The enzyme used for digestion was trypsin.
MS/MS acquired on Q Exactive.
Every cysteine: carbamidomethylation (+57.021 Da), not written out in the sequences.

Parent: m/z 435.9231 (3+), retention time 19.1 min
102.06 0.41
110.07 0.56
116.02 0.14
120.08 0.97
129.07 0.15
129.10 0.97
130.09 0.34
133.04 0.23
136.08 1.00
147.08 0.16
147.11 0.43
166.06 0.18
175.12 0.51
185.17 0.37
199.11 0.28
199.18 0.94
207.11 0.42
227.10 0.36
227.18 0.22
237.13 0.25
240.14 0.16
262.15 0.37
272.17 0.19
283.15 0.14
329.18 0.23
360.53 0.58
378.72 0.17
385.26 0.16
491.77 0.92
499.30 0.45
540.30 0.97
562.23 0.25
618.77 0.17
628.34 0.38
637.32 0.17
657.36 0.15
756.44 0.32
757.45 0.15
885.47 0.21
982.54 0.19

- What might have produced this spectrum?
  ILPPEKEGGLPR
Match probability: 99%

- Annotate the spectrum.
  y10²⁺ = 540.30, a2 = 199.18, y9²⁺ = 491.77, y10³⁺ = 360.53, y1 = 175.12, y5 = 499.30, immonium E = 102.06, y6 = 628.34, y7 = 756.44, b2 = 227.18, y2 = 272.17, y9 = 982.54, y7²⁺ = 378.72, y3 = 385.26